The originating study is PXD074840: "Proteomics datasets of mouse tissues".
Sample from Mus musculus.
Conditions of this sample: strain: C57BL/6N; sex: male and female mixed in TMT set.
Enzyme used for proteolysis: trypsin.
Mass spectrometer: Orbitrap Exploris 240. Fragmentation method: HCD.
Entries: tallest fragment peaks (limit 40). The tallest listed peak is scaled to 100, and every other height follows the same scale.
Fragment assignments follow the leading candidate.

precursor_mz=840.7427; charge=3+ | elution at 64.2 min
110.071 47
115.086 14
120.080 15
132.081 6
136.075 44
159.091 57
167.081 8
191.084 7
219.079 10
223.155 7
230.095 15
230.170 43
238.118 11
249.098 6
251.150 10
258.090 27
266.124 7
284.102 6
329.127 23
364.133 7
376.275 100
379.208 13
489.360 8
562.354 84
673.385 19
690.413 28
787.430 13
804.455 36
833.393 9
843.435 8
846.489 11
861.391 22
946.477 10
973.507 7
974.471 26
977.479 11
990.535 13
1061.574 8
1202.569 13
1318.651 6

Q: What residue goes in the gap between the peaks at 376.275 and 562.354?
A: gap=186.079; residue=tryptophan (W); residue mass=186.079

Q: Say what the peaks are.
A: 376.275 is y1+ +K(+229.16) | 562.354 is y2+ +W | 690.413 is y3+ +Q | 804.455 is y4+ +N | 990.535 is y5+ +W | 1061.574 is y6+ +A | 1318.651 is y8+ +PC(+57.02) | 219.079 is b2+ +MS | 861.391 is b7+ | 974.471 is b8+ +L | 1202.569 is b10+ +PM | 673.385 is y3-NH3+ | 787.430 is y4-NH3+ | 973.507 is y5-NH3+ | 364.133 is b3-H2O+ | 191.084 is a2+ | 833.393 is a7+ | 946.477 is a8+ | 223.155 is internal HL-CO | 230.095 is internal PC(+57.02)-CO | 251.150 is internal HL | 258.090 is internal PC(+57.02) | 266.124 is internal QH | 329.127 is internal PC(+57.02)A | 379.208 is internal LQH | 110.071 is H immonium | 136.075 is Y immonium | 159.091 is W immonium | 230.170 is intact tag

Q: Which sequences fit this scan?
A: MSYTLQHLPMPC(+57.02)AWNQWK(+229.16) (prob. 0.99)